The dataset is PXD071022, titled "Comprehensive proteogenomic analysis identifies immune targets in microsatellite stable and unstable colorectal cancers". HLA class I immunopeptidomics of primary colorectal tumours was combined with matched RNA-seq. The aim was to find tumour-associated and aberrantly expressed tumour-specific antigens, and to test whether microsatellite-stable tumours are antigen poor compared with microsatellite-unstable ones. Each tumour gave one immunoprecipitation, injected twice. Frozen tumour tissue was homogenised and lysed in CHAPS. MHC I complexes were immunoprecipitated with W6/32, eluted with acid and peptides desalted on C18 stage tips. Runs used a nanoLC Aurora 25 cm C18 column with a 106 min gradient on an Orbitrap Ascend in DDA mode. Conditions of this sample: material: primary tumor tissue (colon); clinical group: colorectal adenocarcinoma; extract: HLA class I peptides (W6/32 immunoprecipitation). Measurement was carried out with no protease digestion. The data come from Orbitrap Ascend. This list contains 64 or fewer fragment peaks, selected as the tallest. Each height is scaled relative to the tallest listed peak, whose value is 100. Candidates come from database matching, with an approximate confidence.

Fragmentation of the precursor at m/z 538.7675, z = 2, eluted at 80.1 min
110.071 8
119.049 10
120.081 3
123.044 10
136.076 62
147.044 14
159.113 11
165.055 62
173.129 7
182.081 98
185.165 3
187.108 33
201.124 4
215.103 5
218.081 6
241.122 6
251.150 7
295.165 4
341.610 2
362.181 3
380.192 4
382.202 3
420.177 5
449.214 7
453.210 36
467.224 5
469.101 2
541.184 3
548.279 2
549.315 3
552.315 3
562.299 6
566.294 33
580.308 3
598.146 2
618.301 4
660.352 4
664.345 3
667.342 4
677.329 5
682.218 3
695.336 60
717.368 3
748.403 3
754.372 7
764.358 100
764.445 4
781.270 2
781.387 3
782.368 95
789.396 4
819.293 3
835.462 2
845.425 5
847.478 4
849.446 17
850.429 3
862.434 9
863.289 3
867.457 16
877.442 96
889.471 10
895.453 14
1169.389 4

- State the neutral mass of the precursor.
  That works out to 1075.520 Da: (m/z − 1.00728) × 2.

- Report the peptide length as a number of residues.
  9 residues in total.

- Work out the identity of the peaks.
  182.081 = y1 +Y, 295.165 = y2 +I, 453.210 = b4, 566.294 = b5 +L, 695.336 = b6 +E, 782.368 = b7 +S, 895.453 = b8 +I, 548.279 = b5-H2O, 677.329 = b6-H2O, 764.358 = b7-H2O, 877.442 = b8-H2O, 667.342 = a6, 754.372 = a7, 867.457 = a8, 173.129 = internal SI-CO, 201.124 = internal SI, 251.150 = internal IH, 362.181 = internal HLE-H2O, 380.192 = internal HLE, 467.224 = internal HLES, 110.071 = immonium H, 136.076 = immonium Y

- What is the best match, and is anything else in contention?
  DSIHLESIY
Reliability: high, 98%
Runners-up: n/a

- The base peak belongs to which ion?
  mz=764.358; ion=b7-H2O; description=the first 7 residues (DSIHLES), charge 1+ after loss of water

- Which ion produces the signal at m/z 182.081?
  Assignment for m/z 182.081: y1, i.e. the last residue (Y), charge 1+.